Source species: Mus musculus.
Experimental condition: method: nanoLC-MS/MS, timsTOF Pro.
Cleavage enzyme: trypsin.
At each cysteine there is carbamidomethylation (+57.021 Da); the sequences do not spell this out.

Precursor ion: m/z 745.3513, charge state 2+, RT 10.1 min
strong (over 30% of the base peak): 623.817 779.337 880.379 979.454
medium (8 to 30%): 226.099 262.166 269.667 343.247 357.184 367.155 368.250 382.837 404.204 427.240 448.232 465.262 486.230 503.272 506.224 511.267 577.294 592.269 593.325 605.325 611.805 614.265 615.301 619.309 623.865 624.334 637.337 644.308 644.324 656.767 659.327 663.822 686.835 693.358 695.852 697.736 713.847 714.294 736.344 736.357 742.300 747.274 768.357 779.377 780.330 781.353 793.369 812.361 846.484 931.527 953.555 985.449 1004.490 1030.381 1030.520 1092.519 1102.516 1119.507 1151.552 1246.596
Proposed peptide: ENPGIVTCLEDSR
Match probability: 0.99
Competing matches: none
Modified residues: only the fixed ones | Chemical formula: C60H100N18O24S | Share of listed intensity explained: 40% | Cleavages seen: 7 of 12 | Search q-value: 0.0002 | Protein: Ubiquitin-like modifier-activating enzyme 1 Y (Uba1y, P31254) | Protein positions: 226-238 | Precursor neutral mass: 1488.688 Da
Peak annotations:
* 506.224 = y4
* 615.301 = y11-NH3++
* 619.309 = y5
* 623.817 = y11++
* 693.358 = b7-H2O
* 736.344 = p-H2O++
* 779.337 = y6
* 880.379 = y7
* 979.454 = y8
* 1092.519 = y9
* 1246.596 = y11